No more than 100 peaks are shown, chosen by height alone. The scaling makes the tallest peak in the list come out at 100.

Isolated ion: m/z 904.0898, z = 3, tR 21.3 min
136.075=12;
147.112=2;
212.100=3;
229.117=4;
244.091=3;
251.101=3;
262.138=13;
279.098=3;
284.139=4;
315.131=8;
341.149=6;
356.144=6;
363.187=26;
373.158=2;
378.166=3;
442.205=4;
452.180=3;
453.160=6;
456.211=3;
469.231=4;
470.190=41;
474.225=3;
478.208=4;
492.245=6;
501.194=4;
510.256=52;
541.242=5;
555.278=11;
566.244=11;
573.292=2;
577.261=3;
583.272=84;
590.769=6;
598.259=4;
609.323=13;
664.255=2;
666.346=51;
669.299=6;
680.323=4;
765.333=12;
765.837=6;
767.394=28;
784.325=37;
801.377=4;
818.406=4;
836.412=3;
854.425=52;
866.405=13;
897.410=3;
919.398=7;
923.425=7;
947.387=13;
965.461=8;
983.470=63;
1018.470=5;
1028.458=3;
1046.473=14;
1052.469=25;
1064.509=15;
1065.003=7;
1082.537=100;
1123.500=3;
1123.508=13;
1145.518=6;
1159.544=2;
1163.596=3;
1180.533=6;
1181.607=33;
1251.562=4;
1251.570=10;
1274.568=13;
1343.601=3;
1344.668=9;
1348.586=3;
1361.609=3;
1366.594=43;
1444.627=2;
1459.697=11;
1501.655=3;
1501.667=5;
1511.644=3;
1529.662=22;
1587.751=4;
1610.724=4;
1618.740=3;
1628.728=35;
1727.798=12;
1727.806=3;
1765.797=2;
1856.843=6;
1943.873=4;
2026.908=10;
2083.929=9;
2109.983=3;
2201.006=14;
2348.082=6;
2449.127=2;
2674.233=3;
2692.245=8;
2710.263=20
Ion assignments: 136.075 [Imm-Y], 147.112 [y1+], 212.100 [b2+], 229.117 [VE internal], 244.091 [GAD internal], 251.101 [DY-CO internal], 262.138 [y2+], 279.098 [DY internal], 284.139 [PW internal], 315.131 [GEAG internal], 341.149 [b3+], 356.144 [PEE internal], 363.187 [y3+], 378.166 [DYV internal], 452.180 [b4-H2O+], 453.160 [b4-NH3+], 469.231 [PEEI internal], 470.190 [b4+], 492.245 [y9++], 510.256 [y4+], 541.242 [PWGEA internal], 555.278 [a5+], 566.244 [b5-NH3+], 583.272 [b5+], 598.259 [PWGEAG internal], 609.323 [y5+], 666.346 [y6+], 680.323 [b6+], 767.394 [y7+], 836.412 [y8-H2O+], 854.425 [y8+], 866.405 [b7+], 923.425 [b8+], 965.461 [y9-H2O+], 983.470 [y9+], 1052.469 [b9+], 1064.509 [y20++], 1065.003 [y20++ iso1], 1082.537 [y10+], 1123.508 [b10+], 1163.596 [y11-H2O+], 1180.533 [b11+], 1181.607 [y11+], 1251.562 [b12+], 1344.668 [y12+], 1348.586 [b13-H2O+], 1366.594 [b13+], 1459.697 [y13+], 1501.655 [a14+], 1511.644 [b14-H2O+], 1529.662 [b14+], 1587.751 [y15+], 1610.724 [b15-H2O+], 1628.728 [b15+], 1727.798 [b16+], 1856.843 [b17+], 1943.873 [b18+], 2026.908 [b19-H2O+], 2083.929 [b20-H2O+], 2109.983 [y20-H2O+], 2201.006 [b21+], 2348.082 [b22+], 2449.127 [b23+], 2710.263 [precursor+]
Proposed peptide: NPEEIPWGEAGADYVVESTGVFTDK (90%); PNEEIPWGEAGADYVVESTGVFTDK (5%)
The peaks leave doubt about the order of one residue pair.
Elemental formula: C121H176N28O43; Calculated mass: 2709.2446 Da; Share of listed intensity explained: 82%; Measured neutral mass: 2709.248 Da; Order taken from the database: N1-P2

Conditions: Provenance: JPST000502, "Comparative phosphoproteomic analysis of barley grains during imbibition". Experimental condition: organism: Hordeum vulgare; strain: Golden Promise; material: embryo; extract: phosphopeptide enrichment (HAMMOC, titania). The proteins were cleaved with trypsin. The experiment used TripleTOF 5600 as its mass spectrometer.